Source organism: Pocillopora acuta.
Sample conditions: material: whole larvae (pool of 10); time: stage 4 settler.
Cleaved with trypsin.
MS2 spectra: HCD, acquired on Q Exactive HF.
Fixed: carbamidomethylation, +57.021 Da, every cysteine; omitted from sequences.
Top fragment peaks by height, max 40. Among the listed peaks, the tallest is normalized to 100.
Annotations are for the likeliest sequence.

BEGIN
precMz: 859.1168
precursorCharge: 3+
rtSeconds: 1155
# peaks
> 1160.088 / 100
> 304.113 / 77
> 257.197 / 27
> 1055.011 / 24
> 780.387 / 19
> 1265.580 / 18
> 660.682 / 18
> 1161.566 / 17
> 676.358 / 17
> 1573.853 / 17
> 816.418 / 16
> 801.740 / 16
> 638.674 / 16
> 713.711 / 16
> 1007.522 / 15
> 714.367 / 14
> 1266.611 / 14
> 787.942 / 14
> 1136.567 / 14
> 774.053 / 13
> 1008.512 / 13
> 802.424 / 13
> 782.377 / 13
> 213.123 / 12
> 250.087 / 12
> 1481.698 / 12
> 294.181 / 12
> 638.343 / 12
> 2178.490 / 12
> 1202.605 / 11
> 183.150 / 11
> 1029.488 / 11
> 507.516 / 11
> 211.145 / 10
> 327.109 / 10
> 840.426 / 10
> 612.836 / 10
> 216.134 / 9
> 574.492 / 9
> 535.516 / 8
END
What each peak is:
294.181  y2
780.387  y6
1007.522  y8
1136.567  y9
1265.580  y10
1055.011  y18²⁺
1160.088  y20²⁺
816.418  y21³⁺
257.197  b2
Leading candidate: KKPINANTEVSKEENIQETQFK 90%
Mods: none
Precursor error: -0.1 ppm
Explained intensity: 35%
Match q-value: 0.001
Precursor neutral mass: 2574.329 Da
Order not shown by the fragments: P3-I4, N5-K12, N15-I16, Q17-Q20, F21-K22